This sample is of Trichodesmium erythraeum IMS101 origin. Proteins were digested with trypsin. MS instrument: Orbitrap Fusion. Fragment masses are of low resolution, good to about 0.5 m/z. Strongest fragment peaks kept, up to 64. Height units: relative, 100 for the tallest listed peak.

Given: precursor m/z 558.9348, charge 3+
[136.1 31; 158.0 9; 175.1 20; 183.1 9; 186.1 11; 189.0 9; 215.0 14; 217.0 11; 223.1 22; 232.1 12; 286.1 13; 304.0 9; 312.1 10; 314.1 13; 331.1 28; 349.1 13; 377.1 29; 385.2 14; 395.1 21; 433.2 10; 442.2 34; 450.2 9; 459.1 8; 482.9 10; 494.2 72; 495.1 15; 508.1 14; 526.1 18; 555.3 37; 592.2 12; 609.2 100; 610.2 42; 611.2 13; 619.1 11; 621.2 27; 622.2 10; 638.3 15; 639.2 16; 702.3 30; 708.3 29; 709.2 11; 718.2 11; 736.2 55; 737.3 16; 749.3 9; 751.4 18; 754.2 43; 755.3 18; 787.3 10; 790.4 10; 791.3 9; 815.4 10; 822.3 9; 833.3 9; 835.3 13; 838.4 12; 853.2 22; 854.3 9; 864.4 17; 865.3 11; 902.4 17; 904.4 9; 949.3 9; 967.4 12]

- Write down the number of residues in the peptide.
  15 amino acid residues.

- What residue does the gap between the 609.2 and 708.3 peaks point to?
  They sit 99.1 apart, and that matches valine (V) (residue mass 99.1).

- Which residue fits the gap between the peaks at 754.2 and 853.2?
  With a residue mass of 99.1, valine (V) matches the gap of 99.0.

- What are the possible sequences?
  EGAHMLDVNVDYVGR (confidence 0.99)

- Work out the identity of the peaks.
  136.1 -> Imm-Y; 158.0 -> y(1)-NH3; 175.1 -> y(1); 215.0 -> y(2)-NH3; 232.1 -> y(2); 314.1 -> y(3)-NH3; 331.1 -> y(3); 377.1 -> b(4)-H2O; 395.1 -> b(4); 494.2 -> y(4); 495.1 -> y(4)+i; 508.1 -> b(5)-H2O; 526.1 -> b(5); 609.2 -> y(5); 610.2 -> y(5)+i; 621.2 -> b(6)-H2O; 622.2 -> b(6)-H2O+i; 639.2 -> b(6); 708.3 -> y(6); 754.2 -> b(7); 755.3 -> b(7)+i; 822.3 -> y(7); 835.3 -> b(8)-H2O; 853.2 -> b(8); 854.3 -> b(8)+i; 949.3 -> b(9)-H2O; 967.4 -> b(9)

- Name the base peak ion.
  m/z 609.2, ion y(5), the last 5 residues (DYVGR), charge 1+.

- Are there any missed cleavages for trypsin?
  It has none.

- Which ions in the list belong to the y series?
  y1, y2, y3, y4, y5, y6 and y7.